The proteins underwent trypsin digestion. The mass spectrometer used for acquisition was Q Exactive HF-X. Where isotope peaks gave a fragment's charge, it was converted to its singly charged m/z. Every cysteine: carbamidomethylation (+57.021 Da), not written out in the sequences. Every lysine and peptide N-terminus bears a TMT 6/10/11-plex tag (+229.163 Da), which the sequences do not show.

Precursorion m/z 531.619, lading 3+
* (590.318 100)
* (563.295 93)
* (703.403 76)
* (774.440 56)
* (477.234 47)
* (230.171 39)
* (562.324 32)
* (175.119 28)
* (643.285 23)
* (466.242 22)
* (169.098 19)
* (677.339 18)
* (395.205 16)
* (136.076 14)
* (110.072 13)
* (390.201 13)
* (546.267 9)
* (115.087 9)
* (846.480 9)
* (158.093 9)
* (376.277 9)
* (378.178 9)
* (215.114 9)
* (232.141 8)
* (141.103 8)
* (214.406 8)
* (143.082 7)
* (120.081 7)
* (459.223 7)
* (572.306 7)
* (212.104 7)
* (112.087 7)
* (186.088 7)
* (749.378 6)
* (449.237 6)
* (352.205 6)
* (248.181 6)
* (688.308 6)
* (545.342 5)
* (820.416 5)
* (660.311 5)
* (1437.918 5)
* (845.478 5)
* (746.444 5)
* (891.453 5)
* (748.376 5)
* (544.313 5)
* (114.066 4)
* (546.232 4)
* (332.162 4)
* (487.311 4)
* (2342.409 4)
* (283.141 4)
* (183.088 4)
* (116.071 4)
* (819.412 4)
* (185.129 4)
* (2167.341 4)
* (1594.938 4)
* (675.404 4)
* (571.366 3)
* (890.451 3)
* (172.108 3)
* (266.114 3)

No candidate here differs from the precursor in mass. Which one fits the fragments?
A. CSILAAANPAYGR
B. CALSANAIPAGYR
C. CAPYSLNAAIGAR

Option A: CSILAAANPAYGR.

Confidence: 0.99
Peaks accounted for: Imm-R-NH3 (112.087), internal AA-CO (115.087), Imm-Y (136.076), internal PA-CO (141.103), internal AA (143.082), y1-NH3+ (158.093), internal PA (169.098), y1+ (175.119), internal LA (185.129), internal AN (186.088), internal NP (212.104), y2-NH3+ (215.114), whole tag (230.171), y2+ (232.141), internal ANP (283.141), internal PAY (332.162), y3-NH3+ (378.178), b1+ (390.201), y3+ (395.205), a2+ (449.237), b2-H2O+ (459.223), y4+ (466.242), b2+ (477.234), y5-NH3+ (546.267), a3+ (562.324), y5+ (563.295), b3-H2O+ (572.306), b3+ (590.318), y6-NH3+ (660.311), a4+ (675.404), y6+ (677.339), b4+ (703.403), a5+ (746.444), y7+ (748.376), b5+ (774.440), y8+ (819.412), b6+ (845.478), y9+ (890.451)